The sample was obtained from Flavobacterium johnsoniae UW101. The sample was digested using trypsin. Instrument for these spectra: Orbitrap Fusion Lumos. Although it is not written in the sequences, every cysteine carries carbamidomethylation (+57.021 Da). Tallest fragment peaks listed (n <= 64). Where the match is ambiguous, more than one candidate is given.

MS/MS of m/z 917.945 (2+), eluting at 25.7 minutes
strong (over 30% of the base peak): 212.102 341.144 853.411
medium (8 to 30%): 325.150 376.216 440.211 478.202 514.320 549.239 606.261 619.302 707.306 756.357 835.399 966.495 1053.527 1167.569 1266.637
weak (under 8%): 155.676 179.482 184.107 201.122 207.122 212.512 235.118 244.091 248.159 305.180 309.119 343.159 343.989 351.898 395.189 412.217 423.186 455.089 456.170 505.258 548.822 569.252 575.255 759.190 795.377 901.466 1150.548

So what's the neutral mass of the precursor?
Taking the proton mass 1.00728 off the m/z and then multiplying by 2 gives 1833.875 Da.

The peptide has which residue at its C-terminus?
K (lysine).

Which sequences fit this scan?
IDPNEVNSLPHNEAGTK
Match confidence: 99%
Next best: n/a

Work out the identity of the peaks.
184.107 internal PN-CO, 201.122 a(2), 207.122 internal PH-CO, 212.102 internal PN, 235.118 internal PH, 244.091 internal NE, 248.159 y(2), 305.180 y(3), 325.150 internal NEV-H2O, 341.144 internal PNE, 343.159 internal NEV, 376.216 y(4), 412.217 a(4), 423.186 b(4)-NH3, 440.211 b(4), 456.170 internal DPNE, 478.202 internal PHNE, 505.258 y(5), 549.239 internal PHNEA, 569.252 b(5), 606.261 internal PHNEAG, 619.302 y(6), 756.357 y(7), 795.377 y(15)-NH3++, 835.399 y(8)-H2O, 853.411 y(8), 966.495 y(9), 1053.527 y(10), 1150.548 y(11)-NH3, 1167.569 y(11), 1266.637 y(12)

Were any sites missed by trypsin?
No missed cleavages.